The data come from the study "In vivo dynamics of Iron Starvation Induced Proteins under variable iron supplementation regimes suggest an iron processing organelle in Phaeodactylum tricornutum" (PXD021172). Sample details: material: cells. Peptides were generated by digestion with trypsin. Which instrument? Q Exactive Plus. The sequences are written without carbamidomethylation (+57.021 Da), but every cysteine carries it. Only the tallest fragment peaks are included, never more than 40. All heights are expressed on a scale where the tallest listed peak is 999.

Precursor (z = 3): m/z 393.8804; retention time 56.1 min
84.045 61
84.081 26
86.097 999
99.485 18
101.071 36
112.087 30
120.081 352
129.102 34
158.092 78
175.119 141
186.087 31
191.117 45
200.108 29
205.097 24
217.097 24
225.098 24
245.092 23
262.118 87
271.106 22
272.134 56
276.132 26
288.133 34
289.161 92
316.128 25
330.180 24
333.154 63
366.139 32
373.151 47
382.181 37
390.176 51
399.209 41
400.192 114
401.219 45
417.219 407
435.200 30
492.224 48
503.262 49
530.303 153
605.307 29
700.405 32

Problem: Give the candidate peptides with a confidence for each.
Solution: FNAFGLIQNR, 99%

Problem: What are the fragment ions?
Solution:
86.097: imm. L/I
417.219: y3
120.081: imm. F
530.303: y4
175.119: y1
400.192: y3-17
289.161: y2
262.118: b2
158.092: y1-17
333.154: b3
84.045: imm. Q-17
272.134: y2-17
390.176: internal NAFG
399.209: y3-18
101.071: imm. Q
700.405: y6
186.087: internal NA
112.087: imm. R-17
276.132: internal AFG
316.128: b3-17
205.097: internal FG
245.092: b2-17

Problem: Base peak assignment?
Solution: The ion imm. L/I accounts for m/z 86.097: the immonium ion of leucine or isoleucine.